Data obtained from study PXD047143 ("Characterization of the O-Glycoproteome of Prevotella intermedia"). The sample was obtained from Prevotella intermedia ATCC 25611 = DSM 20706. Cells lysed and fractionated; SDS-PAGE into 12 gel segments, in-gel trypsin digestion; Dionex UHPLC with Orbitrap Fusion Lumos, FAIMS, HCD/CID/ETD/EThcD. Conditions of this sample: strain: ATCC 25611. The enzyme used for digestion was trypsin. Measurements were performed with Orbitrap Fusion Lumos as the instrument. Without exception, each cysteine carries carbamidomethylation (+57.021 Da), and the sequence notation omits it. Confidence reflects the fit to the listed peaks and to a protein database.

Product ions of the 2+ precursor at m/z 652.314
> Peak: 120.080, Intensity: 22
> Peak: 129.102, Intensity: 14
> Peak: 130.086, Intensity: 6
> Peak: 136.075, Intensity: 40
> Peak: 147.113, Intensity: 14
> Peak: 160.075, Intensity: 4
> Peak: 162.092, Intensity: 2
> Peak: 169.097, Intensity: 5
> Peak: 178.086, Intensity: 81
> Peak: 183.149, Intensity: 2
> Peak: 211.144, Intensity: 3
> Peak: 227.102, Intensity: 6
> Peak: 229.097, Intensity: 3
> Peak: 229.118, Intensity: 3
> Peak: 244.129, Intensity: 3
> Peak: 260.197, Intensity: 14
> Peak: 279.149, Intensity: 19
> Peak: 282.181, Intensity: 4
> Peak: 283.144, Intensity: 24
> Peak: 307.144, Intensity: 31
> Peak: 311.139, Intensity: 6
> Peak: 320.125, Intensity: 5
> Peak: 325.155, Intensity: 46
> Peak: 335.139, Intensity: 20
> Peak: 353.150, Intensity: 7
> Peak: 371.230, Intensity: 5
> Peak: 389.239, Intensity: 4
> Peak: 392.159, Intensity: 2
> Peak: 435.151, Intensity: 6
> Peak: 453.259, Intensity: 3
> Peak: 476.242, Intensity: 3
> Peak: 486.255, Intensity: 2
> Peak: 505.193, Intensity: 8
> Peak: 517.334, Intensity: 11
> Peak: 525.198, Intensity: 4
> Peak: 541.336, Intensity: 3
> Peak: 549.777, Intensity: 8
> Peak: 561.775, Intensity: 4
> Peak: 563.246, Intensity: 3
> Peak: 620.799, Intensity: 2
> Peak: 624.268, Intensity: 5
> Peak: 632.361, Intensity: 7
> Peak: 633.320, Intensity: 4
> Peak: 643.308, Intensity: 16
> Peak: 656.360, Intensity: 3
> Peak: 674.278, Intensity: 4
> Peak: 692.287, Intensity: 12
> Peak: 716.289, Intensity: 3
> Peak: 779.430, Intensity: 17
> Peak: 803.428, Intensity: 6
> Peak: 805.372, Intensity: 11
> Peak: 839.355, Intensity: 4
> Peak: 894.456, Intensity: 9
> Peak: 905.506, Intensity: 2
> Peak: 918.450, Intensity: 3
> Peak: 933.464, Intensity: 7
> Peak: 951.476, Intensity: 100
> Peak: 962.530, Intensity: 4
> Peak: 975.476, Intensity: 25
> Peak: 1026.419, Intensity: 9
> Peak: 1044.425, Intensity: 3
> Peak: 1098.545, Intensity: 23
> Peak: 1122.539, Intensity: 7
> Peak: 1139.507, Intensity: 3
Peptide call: (+42.01)-YFGDFDKELK (75%)
Observed mass: 1302.613 Da
Fragment annotation:
immonium F	120.080
y1-H2O	129.102
y1-NH3	130.086
immonium Y	136.075
y1	147.113
a1	178.086
int. DK	244.129
y2	260.197
int. FGD	320.125
a2	325.155
b2-H2O	335.139
b2	353.150
y3-H2O	371.230
y3	389.239
b3-H2O	392.159
int. GDFD	435.151
y8^2+	476.242
int. DKEL	486.255
y4	517.334
b4	525.198
y9^2+	549.777
y5	632.361
parent-H2O^2+	643.308
y6	779.430
y7	894.456
y8-H2O	933.464
y8	951.476
b8-H2O	1026.419
b8	1044.425
y9	1098.545
b9-H2O	1139.507